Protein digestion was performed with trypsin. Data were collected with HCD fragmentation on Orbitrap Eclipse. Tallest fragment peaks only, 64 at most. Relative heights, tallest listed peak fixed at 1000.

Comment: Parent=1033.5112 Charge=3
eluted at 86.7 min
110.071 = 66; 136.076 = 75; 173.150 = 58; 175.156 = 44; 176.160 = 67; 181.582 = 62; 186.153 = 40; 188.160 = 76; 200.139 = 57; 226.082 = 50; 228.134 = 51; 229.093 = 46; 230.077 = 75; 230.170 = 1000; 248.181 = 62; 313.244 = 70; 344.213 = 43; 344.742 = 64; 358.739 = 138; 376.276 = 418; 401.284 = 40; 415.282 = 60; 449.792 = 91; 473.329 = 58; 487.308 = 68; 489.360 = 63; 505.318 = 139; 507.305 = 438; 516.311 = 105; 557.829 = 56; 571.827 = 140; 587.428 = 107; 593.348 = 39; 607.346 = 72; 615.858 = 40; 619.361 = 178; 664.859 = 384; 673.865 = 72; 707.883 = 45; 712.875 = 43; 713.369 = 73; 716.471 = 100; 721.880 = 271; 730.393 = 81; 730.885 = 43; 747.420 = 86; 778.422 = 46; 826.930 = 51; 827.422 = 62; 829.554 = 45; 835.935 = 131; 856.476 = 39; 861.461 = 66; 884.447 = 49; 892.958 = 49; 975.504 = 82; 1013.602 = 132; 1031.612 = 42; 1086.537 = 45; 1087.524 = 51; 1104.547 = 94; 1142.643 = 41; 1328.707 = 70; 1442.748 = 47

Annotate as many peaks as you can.
* 376.276 = y(1)
* 505.318 = y(2)
* 619.361 = y(3)
* 747.420 = y(4)
* 861.461 = y(5)
* 975.504 = y(6)
* 1104.547 = y(7)
* 587.428 = b(1)
* 716.471 = b(2)
* 358.739 = b(2)^2
* 829.554 = b(3)
* 415.282 = b(3)^2
* 487.308 = y(2)-18
* 730.393 = y(4)-17
* 1086.537 = y(7)-18
* 1087.524 = y(7)-17
* 449.792 = b(4)-98^2
* 1013.602 = b(5)-98
* 507.305 = b(5)-98^2
* 1142.643 = b(6)-98
* 571.827 = b(6)-98^2
* 607.346 = b(7)-98^2
* 1328.707 = b(8)-98
* 664.859 = b(8)-98^2
* 1442.748 = b(9)-98
* 721.880 = b(9)-98^2
* 778.422 = b(10)-98^2
* 200.139 = internal NL-28
* 228.134 = internal NL
* 229.093 = internal NN
* 230.077 = internal DN
* 230.170 = whole tag

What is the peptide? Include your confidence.
  (tmt)-K(tmt)ELS(ph)DEADNLNNIENNQNEK(tmt) [0.99]